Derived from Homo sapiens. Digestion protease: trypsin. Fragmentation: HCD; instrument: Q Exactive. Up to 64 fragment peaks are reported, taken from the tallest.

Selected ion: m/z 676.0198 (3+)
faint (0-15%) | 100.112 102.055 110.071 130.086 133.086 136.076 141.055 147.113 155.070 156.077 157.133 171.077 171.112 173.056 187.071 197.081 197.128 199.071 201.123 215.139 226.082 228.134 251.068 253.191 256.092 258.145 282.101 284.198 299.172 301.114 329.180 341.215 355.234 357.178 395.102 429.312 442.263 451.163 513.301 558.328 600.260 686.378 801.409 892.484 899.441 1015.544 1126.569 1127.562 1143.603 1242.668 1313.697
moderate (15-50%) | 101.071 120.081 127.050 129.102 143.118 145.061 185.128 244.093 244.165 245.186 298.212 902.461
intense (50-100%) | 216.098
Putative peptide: [Carbamidomethyl]-DAGEGLLAVQITDQEGKPK (0.80)
Observed mass: 2025.038 Da
Ion assignments:
mz,ion
101.071,imm Q
102.055,imm E
129.102,y1-H2O+
130.086,y1-NH3+
143.118,int GL-CO
145.061,a1+
147.113,y1+
157.133,int LA-CO
171.112,int GL
173.056,b1+
185.128,int LA
187.071,int GE
197.128,int IT-H2O
215.139,int IT
216.098,a2+
226.082,b2-H2O+
228.134,int VQ
244.093,b2+
244.165,y2+
284.198,int GLL
298.212,int LLA
299.172,int AVQ
301.114,b3+
341.215,int VQI
355.234,y3-NH3+
357.178,int GEGL
442.263,int VQIT
558.328,y5+
600.260,b6+
686.378,y6+
801.409,y7+
902.461,y8+
1015.544,y9+
1126.569,y10-NH3+
1143.603,y10+
1242.668,y11+
1313.697,y12+